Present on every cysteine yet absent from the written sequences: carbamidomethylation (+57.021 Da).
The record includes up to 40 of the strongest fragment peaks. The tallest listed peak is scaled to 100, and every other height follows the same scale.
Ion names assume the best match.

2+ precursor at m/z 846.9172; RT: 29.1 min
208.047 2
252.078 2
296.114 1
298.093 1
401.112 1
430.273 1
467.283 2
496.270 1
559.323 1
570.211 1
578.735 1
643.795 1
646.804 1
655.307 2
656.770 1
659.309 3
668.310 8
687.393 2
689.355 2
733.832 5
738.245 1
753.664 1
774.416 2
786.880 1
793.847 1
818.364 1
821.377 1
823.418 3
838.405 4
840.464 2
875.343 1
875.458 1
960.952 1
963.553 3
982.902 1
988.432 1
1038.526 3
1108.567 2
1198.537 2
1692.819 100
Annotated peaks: y4 430.273, y5 559.323, b5 655.307, y12-H2O^2 659.309, y12^2 668.310, y13^2 733.832, y8 774.416, b6 818.364, prec-NH3^2 838.405, y9 875.458, b8-H2O 988.432, y10 1038.526, y11 1198.537, prec 1692.819
Peptide candidates:
1) ILMHCYTSGAELAAR (99%)
Share of listed intensity explained: 77%
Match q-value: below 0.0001
Protein match: Mg-dependent Dnase TatD (CCNA_01898, A0A0H3C8G2)
Position in protein: 154-168
Species: Caulobacter vibrioides
Measured neutral mass: 1691.820 Da

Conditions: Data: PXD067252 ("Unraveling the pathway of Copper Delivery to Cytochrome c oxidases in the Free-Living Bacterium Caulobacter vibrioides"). Biological source: Caulobacter vibrioides NA1000. Recorded for this sample: strain: NA1000; material: whole cells. The digestion used trypsin. Acquired on timsTOF Pro.